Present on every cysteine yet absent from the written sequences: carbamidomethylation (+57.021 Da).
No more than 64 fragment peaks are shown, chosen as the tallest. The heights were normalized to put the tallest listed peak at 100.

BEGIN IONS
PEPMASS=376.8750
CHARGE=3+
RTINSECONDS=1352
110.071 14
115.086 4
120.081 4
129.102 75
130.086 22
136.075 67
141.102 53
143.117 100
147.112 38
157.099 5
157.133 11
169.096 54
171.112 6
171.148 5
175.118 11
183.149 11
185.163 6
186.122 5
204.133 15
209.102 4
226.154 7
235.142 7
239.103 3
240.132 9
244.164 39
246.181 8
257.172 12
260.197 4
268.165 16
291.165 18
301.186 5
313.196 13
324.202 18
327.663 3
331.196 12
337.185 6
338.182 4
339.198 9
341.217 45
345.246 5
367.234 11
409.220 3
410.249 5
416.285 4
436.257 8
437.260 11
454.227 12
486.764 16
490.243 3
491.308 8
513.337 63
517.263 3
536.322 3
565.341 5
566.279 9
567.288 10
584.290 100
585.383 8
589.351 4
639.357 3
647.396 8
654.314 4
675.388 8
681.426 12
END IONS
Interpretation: GVRPPS[-18.0106]VYSGK (confidence 0.85) or another sequence or form (confidence 0.15)
PTMs: dehydration on S6; Formula: C51H81N15O14; Calculated mass: 1127.6087 Da; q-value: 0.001; Measured neutral mass: 1127.603 Da
Fragment matches:
129.102,a2
130.086,y1-NH3
136.075,immonium Y
147.112,y1
157.099,b2
186.122,y2-H2O
204.133,y2
291.165,y3
313.196,b3
410.249,b4
454.227,y4
486.764,y9 2+
647.396,a7
675.388,b7

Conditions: Proteolysis: trypsin. Instrument: Orbitrap Exploris 480 (fragmentation by HCD).